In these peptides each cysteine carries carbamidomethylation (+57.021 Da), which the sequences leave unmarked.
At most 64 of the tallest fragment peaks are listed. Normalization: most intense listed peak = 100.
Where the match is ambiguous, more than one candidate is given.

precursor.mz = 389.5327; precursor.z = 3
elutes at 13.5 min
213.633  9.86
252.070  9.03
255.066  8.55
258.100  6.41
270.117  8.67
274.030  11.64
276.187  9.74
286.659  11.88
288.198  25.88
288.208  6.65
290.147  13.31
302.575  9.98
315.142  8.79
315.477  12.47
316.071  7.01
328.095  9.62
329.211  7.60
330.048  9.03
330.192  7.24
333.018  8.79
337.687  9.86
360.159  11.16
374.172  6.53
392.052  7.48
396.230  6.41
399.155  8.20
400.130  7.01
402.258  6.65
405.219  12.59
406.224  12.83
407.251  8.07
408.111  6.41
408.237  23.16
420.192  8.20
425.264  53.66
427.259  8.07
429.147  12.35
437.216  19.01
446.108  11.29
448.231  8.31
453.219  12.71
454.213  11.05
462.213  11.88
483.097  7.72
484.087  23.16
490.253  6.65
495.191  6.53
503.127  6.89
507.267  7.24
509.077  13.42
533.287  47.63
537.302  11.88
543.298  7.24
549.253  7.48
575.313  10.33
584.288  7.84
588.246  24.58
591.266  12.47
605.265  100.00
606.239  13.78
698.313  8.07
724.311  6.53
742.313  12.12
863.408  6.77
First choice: RFEGDHHLR (probable, 95%)
Formula: C50H75N19O14; Calculated monoisotopic mass: 1165.5741 Da; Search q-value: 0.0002; Source protein: FAD-dependent dehydrogenase (CCNA_01490, A0A0H3C7H0); Residues the ladder does not order: R1-F2, E3-D5, L8-R9
Fragment assignments: 276.187 (a2), 288.208 (y2), 405.219 (a3), 407.251 (y3-H2O), 408.237 (y3-NH3), 425.264 (y3), 588.246 (b5-NH3), 605.265 (b5), 724.311 (b6-H2O), 742.313 (b6), 863.408 (y7)

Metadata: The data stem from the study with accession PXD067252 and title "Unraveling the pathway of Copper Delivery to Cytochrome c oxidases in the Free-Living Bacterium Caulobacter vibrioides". Sample organism: Caulobacter vibrioides NA1000. Sample details: strain: NA1000; material: whole cells. Peptides were generated by digestion with trypsin. Instrument for these spectra: timsTOF Pro.